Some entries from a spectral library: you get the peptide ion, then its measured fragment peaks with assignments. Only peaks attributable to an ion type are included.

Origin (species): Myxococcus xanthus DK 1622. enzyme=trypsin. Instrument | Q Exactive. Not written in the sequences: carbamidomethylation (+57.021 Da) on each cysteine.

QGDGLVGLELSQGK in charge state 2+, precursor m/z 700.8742
<peaks>
101.0713 Th / 36 a(1)
129.1024 Th / 68 y(1)-H2O
130.0864 Th / 16 y(1)-NH3
147.1126 Th / 27 y(1)
186.0872 Th / 17 b(2)
204.1353 Th / 23 y(2)
300.1557 Th / 18 internal GLE
341.1087 Th / 62 b(4)-NH3
419.2240 Th / 31 y(4)
454.1935 Th / 45 b(5)-NH3
532.3066 Th / 19 y(5)
661.3526 Th / 20 y(6)
691.8673 Th / 33 parent-H2O^2
831.4565 Th / 100 y(8)
930.5228 Th / 43 y(9)
</peaks>
Match confidence: firm, 99%

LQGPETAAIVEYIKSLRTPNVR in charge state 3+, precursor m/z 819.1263
<peaks>
175.1190 Th / 9 y(1)
186.0878 Th / 3 internal QG
214.1554 Th / 3 a(2)
225.1235 Th / 12 b(2)-NH3
227.1031 Th / 6 internal PE
242.1500 Th / 25 b(2)
284.1246 Th / 5 internal GPE
299.1705 Th / 9 b(3)
396.2246 Th / 3 b(4)
673.8976 Th / 5 y(11)^2
719.7374 Th / 6 y(19)^3
738.4200 Th / 6 y(12)^2
738.7433 Th / 5 y(20)^3
787.9542 Th / 18 y(13)^2
844.4982 Th / 17 y(14)^2
880.0150 Th / 29 y(15)^2
915.5345 Th / 28 y(16)^2
966.0562 Th / 24 y(17)^2
1030.5831 Th / 9 y(18)^2
1079.1053 Th / 19 y(19)^2
1099.1034 Th / 9 y(20)-NH3^2
1107.6157 Th / 100 y(20)^2
1163.1290 Th / 5 y(21)-NH3^2
</peaks>
Match confidence: firm, 99%